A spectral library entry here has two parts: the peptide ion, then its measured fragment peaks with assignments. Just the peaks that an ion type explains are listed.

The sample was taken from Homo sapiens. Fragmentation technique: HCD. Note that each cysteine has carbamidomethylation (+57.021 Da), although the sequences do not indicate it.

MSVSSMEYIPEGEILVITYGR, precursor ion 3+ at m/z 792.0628
  (136.077,20) [Imm-Y]
  (158.093,7) [y1-NH3]
  (175.120,11) [y1]
  (185.166,8) [LV-CO internal]
  (191.086,3) [a2]
  (199.109,19) [PE-CO internal]
  (199.182,3) [IL-CO internal]
  (201.070,4) [b2-H2O]
  (213.161,4) [LV internal]
  (215.114,8) [y2-NH3]
  (219.082,3) [b2]
  (227.104,29) [PE internal]
  (227.177,3) [IL internal]
  (232.142,11) [y2]
  (243.135,3) [EI internal]
  (261.092,3) [ME internal]
  (284.126,17) [PEG internal]
  (300.138,2) [b3-H2O]
  (378.179,8) [y3-NH3]
  (395.206,45) [y3]
  (413.168,46) [PEGE internal]
  (424.155,3) [MEY internal]
  (474.204,3) [b5-H2O]
  (496.255,58) [y4]
  (526.252,17) [PEGEI internal]
  (609.339,100) [y5]
  (639.337,11) [PEGEIL internal]
  (708.409,90) [y6]
  (752.301,3) [b7]
  (821.493,67) [y7]
  (934.582,17) [y8]
  (1010.439,7) [b9-H2O]
  (1120.636,17) [y10]
  (1346.736,18) [y12]
Certainty: near certain

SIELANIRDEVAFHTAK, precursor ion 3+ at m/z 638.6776
  (110.072,9) [Imm-H]
  (120.082,3) [Imm-F]
  (129.103,3) [y1-H2O]
  (130.087,2) [y1-NH3]
  (147.114,3) [y1]
  (173.130,100) [a2]
  (201.125,21) [b2]
  (215.140,4) [IE-CO internal]
  (218.152,2) [y2]
  (239.115,4) [HT internal]
  (243.136,3) [IE internal]
  (285.136,2) [FH internal]
  (312.157,2) [b3-H2O]
  (319.199,10) [y3]
  (330.168,8) [b3]
  (438.248,4) [y4-H2O]
  (456.260,6) [y4]
  (603.329,4) [y5]
  (674.367,6) [y6]
  (700.869,3) [y12²⁺]
  (727.379,4) [y13-H2O²⁺]
  (736.391,12) [y13²⁺]
  (773.440,2) [y7]
  (783.930,3) [y14-H2O²⁺]
  (784.418,7) [y14-NH3²⁺]
  (792.935,14) [y14²⁺]
  (798.420,2) [b14²⁺]
  (848.448,11) [y15-H2O²⁺]
  (848.951,13) [y15-H2O²⁺ 13C]
  (857.454,28) [y15²⁺]
  (857.956,34) [y15²⁺ 13C]
  (1017.516,3) [y9]
  (1240.653,2) [b11]
  (1241.655,2) [b11 13C]
Certainty: near certain

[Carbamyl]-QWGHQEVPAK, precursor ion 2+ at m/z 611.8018
  (101.072,36) [Imm-Q]
  (102.056,9) [Imm-E]
  (110.072,40) [Imm-H]
  (129.103,87) [y1-H2O]
  (130.087,59) [y1-NH3]
  (141.102,16) [PA-CO internal]
  (144.077,23) [a1]
  (147.113,100) [y1]
  (159.092,11) [Imm-W]
  (169.098,21) [PA internal]
  (172.072,53) [b1]
  (200.140,8) [y2-H2O]
  (218.150,29) [y2]
  (258.107,7) [QE internal]
  (297.190,6) [y3-H2O]
  (315.203,100) [y3]
  (404.720,11) [y7²⁺]
  (414.273,12) [y4]
  (433.233,7) [y8²⁺]
  (452.187,10) [GHQE internal]
  (494.236,12) [HQEV internal]
  (526.268,9) [y9²⁺]
  (552.233,10) [b4]
  (603.293,10) [parent-NH3²⁺]
  (671.372,7) [y6]
  (680.282,7) [b5]
  (792.307,19) [b6-NH3]
  (808.432,6) [y7]
  (809.324,20) [b6]
  (865.451,16) [y8]
  (891.373,11) [b7-NH3]
  (908.416,16) [b7]
  (1051.540,8) [y9]
Certainty: near certain

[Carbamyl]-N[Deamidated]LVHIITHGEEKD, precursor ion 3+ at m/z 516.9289
  (110.072,62) [Imm-H]
  (131.046,13) [a1]
  (134.045,25) [y1]
  (159.041,11) [b1]
  (223.156,19) [HI-CO internal]
  (237.136,21) [VH internal]
  (239.116,6) [TH internal]
  (251.151,15) [HI internal]
  (262.141,17) [y2]
  (272.125,65) [b2]
  (350.220,11) [LVH internal]
  (357.657,16) [y6²⁺]
  (391.184,8) [y3]
  (393.533,32) [y10³⁺]
  (426.555,17) [y11³⁺]
  (426.890,23) [y11³⁺ 13C]
  (464.250,24) [y12³⁺]
  (464.586,25) [y12³⁺ 13C]
  (508.255,19) [b4]
  (510.927,14) [parent-H2O³⁺]
  (511.253,42) [parent-NH3³⁺]
  (521.266,21) [y9²⁺]
  (577.249,37) [y5]
  (579.800,10) [b10²⁺]
  (589.796,100) [y10²⁺]
  (621.338,15) [b5]
  (639.331,31) [y11²⁺]
  (644.324,8) [b11²⁺]
  (644.824,10) [b11²⁺ 13C]
  (695.874,13) [y12²⁺]
  (714.310,9) [y6]
  (734.421,10) [b6]
  (815.357,16) [y7]
  (817.461,9) [b7-H2O]
  (928.442,19) [y8]
  (1041.524,15) [y9]
Certainty: near certain

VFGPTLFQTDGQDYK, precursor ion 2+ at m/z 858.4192
  (101.071,6) [Imm-Q]
  (120.081,100) [Imm-F]
  (127.087,25) [GP-CO internal]
  (129.102,19) [y1-H2O]
  (130.086,13) [y1-NH3]
  (136.076,13) [Imm-Y]
  (147.113,24) [y1]
  (155.082,22) [GP internal]
  (171.113,20) [PT-CO internal]
  (181.097,31) [PT-H2O internal]
  (199.108,22) [PT internal]
  (219.149,70) [a2]
  (233.165,7) [LF-CO internal]
  (238.119,53) [GPT-H2O internal]
  (247.144,23) [b2]
  (256.129,55) [GPT internal]
  (261.160,7) [LF internal]
  (276.135,17) [FQ internal]
  (292.166,7) [y2-H2O]
  (294.182,19) [PTL-H2O internal]
  (301.115,17) [DGQ internal]
  (304.166,11) [b3]
  (310.177,62) [y2]
  (312.192,10) [PTL internal]
  (369.214,10) [GPTL internal]
  (402.162,8) [QTDG internal]
  (416.142,7) [DGQD internal]
  (425.204,23) [y3]
  (553.262,7) [y4]
  (610.284,61) [y5]
  (725.312,28) [y6]
  (826.360,54) [y7]
  (936.409,12) [y8-H2O]
  (937.393,29) [y8-NH3]
  (954.418,23) [y8]
  (1083.476,6) [y9-H2O]
  (1101.487,54) [y9]
  (1214.571,16) [y10]
  (1315.618,6) [y11]
Certainty: near certain